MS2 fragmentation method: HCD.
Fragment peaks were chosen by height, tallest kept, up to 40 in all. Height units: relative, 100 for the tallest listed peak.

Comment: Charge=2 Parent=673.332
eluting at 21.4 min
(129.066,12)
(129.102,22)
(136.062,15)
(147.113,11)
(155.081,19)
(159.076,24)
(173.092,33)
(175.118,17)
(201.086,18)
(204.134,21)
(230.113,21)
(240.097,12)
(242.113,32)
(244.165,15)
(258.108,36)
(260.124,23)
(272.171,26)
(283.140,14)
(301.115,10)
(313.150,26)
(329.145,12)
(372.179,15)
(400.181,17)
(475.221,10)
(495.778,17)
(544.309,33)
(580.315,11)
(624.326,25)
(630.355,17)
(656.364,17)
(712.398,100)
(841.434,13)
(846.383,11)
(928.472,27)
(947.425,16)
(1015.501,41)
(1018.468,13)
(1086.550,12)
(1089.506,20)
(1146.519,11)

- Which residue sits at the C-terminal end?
  K, lysine.

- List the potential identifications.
  SATASSEPAPASAAK
Probability: 0.99

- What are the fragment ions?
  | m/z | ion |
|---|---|
| 129.10 | y1-H2O |
| 147.11 | y1 |
| 155.08 | int(AT-H2O) |
| 159.08 | b2 |
| 173.09 | int(AT) |
| 230.11 | int(ASA) |
| 242.11 | b3-H2O |
| 260.12 | b3 |
| 313.15 | b4-H2O |
| 400.18 | b5-H2O |
| 544.31 | y6 |
| 712.40 | y8 |
| 841.43 | y9 |
| 928.47 | y10 |
| 1015.50 | y11 |
| 1086.55 | y12 |

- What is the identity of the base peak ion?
  The m/z 712.398 peak is y8, meaning the last 8 residues (PAPASAAK), charge 1+.